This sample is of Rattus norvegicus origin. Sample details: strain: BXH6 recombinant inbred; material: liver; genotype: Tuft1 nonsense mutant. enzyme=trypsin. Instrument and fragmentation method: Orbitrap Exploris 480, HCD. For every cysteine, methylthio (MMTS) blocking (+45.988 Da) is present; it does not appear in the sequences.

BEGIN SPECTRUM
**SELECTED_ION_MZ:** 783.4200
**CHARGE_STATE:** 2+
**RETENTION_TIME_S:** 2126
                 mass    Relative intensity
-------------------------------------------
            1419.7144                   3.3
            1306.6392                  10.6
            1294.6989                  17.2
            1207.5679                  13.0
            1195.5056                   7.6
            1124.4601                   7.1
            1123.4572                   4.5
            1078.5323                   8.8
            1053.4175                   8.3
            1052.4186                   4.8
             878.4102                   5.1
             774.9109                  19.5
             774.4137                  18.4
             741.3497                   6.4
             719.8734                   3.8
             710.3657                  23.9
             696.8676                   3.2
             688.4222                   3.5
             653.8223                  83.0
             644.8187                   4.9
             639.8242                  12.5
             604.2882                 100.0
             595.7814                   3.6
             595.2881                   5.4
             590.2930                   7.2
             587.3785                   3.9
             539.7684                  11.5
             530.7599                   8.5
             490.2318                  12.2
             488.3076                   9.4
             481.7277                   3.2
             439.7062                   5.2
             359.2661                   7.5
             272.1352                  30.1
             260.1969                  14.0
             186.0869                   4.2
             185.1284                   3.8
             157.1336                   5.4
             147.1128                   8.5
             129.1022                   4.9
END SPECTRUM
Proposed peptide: RDPSVGEHTVEVLK
Estimated confidence: 0.99
Competing matches: none close
Modifications: none | Chemical formula: C67H112N20O23 | Matched intensity: 85% | From protein: Alpha-methylacyl-CoA racemase (Amacr, P70473) | Location: 342-355 | Residues the ladder does not order: R1-D2, P3-E7
Annotation: y1 (147.1128) | y2 (260.1969) | y3 (359.2661) | y4 (488.3076) | y5 (587.3785) | y6 (688.4222) | y12 (1294.6989) | b2 (272.1352) | b7 (741.3497) | b8 (878.4102) | b8(2+) (439.7062) | b9(2+) (490.2318) | b10 (1078.5323) | b10(2+) (539.7684) | b11 (1207.5679) | b11(2+) (604.2882) | b12 (1306.6392) | b12(2+) (653.8223) | b13 (1419.7144) | b13(2+) (710.3657) | y1-H2O (129.1022) | b6-NH3 (595.2881) | b10-H2O(2+) (530.7599) | b11-NH3(2+) (595.7814) | b12-H2O(2+) (644.8187) | p-H2O(2+) (774.4137) | p-NH3(2+) (774.9109)